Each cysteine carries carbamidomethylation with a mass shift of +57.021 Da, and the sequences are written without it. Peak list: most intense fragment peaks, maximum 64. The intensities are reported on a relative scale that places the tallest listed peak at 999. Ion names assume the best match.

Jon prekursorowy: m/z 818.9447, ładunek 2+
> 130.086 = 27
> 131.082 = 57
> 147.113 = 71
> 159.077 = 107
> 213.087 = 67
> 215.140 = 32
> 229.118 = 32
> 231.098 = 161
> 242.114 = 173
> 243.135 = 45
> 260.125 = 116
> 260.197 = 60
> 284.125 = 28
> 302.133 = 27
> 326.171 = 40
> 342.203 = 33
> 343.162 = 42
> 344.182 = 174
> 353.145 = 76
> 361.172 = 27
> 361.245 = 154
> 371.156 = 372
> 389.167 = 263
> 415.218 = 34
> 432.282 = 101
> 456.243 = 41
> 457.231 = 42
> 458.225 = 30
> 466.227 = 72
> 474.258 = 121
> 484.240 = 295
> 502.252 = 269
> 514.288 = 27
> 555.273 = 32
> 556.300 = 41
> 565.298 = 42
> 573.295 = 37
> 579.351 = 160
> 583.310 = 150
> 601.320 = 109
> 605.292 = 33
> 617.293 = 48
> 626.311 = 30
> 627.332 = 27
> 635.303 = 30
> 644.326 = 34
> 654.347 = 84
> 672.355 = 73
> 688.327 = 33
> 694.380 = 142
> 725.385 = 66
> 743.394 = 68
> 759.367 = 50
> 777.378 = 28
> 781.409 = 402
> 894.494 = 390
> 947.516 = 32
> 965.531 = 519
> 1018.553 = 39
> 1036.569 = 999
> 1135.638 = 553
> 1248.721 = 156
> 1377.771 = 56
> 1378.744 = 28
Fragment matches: 130.086 [y1-NH3] | 131.082 [a2] | 147.113 [y1] | 159.077 [b2] | 213.087 [TE-H2O internal] | 215.140 [TL internal] | 231.098 [TE internal] | 242.114 [b3-H2O] | 243.135 [EL internal] | 260.125 [b3] | 260.197 [y2] | 284.125 [ATE-H2O internal] | 302.133 [ATE internal] | 326.171 [TEL-H2O internal] | 342.203 [ELV internal] | 344.182 [TEL internal] | 361.172 [a4] | 361.245 [y3] | 371.156 [b4-H2O] | 389.167 [b4] | 415.218 [ATEL internal] | 432.282 [y4] | 474.258 [a5] | 484.240 [b5-H2O] | 502.252 [b5] | 579.351 [y5] | 583.310 [b6-H2O] | 601.320 [b6] | 654.347 [b7-H2O] | 672.355 [b7] | 694.380 [y6] | 725.385 [b8-H2O] | 743.394 [b8] | 781.409 [y7] | 894.494 [y8] | 947.516 [y9-H2O] | 965.531 [y9] | 1018.553 [y10-H2O] | 1036.569 [y10] | 1135.638 [y11] | 1248.721 [y12] | 1377.771 [y13]
Best match: SATELVAALSDFATLK
P(correct): 99%
Calculated monoisotopic mass: 1635.8720 Da | Precursor mass error: +1.8 ppm | Explained intensity: 89% | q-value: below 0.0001 | Protein: 2-hydroxyhepta-2,4-diene-1,7-dioate isomerase (GPY51_03490, A0A6L9JFZ4) | Position in protein: 152-167 | Organism: Photorhabdus laumondii | Measured neutral mass: 1635.875 Da

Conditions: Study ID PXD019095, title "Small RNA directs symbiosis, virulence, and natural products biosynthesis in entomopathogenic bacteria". Derived from Photorhabdus laumondii. For digestion, trypsin was used. Analysis was carried out on Q Exactive.